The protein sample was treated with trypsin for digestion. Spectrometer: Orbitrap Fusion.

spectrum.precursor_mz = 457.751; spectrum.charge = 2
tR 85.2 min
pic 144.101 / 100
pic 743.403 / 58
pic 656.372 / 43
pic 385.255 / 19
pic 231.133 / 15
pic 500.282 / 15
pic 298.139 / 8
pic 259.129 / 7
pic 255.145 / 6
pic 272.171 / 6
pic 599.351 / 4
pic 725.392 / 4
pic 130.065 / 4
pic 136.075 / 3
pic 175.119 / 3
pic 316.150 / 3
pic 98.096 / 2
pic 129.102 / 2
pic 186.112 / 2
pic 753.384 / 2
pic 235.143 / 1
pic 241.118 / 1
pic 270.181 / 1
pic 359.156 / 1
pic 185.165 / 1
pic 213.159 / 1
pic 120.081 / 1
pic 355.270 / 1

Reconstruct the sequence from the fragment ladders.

Neutral precursor mass: 913.487 Da, from m/z 457.751 at charge 2+.

The y-ion series, read from the C-terminus, with a start of 19.018 (water plus a proton):
y1 175.119: +156.101 = R
y2 272.171: +97.052 = P
y3 385.255: +113.084 = L/I
y4 500.282: +115.027 = D
y5 599.351: +99.069 = V
End of the y ladder to MH+: 315.14 = an open gap

So far the sequence reads <315.14>VDLPR, with masses in place of the unread parts. L is written for L/I.

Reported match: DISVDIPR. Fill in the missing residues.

DIS weighs 315.143, for the gap of 315.14.
Peptide mass: 913.487 Da (calculated).

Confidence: 99%
Assigned peaks: y(3) (385.255) | y(4) (500.282) | b(3)-H2O (298.139) | y(2)-NH3 (255.145) | y(2) (272.171) | y(5) (599.351) | y(1) (175.119) | b(3) (316.150)